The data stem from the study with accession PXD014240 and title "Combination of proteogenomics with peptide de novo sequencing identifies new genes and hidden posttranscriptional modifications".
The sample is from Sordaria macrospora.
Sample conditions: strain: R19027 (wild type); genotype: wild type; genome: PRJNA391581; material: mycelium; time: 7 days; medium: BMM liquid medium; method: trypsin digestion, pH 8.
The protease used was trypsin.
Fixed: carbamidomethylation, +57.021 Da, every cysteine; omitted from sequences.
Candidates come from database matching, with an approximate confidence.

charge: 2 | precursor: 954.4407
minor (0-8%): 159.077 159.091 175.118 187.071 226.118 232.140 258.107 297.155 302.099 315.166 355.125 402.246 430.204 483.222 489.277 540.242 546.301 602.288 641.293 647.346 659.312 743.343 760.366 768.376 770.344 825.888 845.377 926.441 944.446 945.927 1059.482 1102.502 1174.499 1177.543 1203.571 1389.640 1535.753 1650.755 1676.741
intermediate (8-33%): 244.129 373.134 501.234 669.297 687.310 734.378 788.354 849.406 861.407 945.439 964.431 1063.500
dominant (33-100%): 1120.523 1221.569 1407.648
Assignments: y1 = 175.12; y2 = 232.14; y4 = 402.25; y5 = 489.28; y6 = 546.30; y7 = 647.35; y8 = 734.38; y9 = 849.41; y10 = 964.43; y11 = 1063.50; y12 = 1120.52; y13 = 1221.57; y14 = 1407.65; y15 = 1535.75; y15^2+ = 768.38; y16^2+ = 825.89; y17^2+ = 861.41; b2 = 187.07; b3 = 258.11; b4 = 373.13; b5 = 501.23; b6 = 687.31; b7 = 788.35; b8 = 845.38; b9 = 944.45; b10 = 1059.48; b11 = 1174.50; b17 = 1676.74; y12-H2O = 1102.50; y13-H2O^2+ = 602.29; y14-H2O = 1389.64; b4-H2O = 355.13; b5-H2O = 483.22; b6-H2O = 669.30; b7-H2O = 770.34; b9-H2O = 926.44; a2 = 159.08; a6 = 659.31; a7 = 760.37; p-H2O^2+ = 945.44; p-NH3^2+ = 945.93; internal-DK = 244.13; internal-DAD = 302.10; internal-ADK = 315.17; internal-DKW = 430.20; immonium W = 159.09
Plausible peptides:
1) ADADKWTGVDDSTGSGIGR 0.99
Formula: C78H122N24O32
Error: +0.6 ppm
Matched intensity: 96%
Bond coverage: 16 of 18
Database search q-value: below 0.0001
Protein match: Alpha-aminoadipate reductase (SMACR_01210, A0A8S8ZNX2)
Protein positions: 1079-1097
Protein's organism: Sordaria macrospora
Precursor neutral mass: 1906.867 Da
Residues the ladder does not order: A1-D2, G16-I17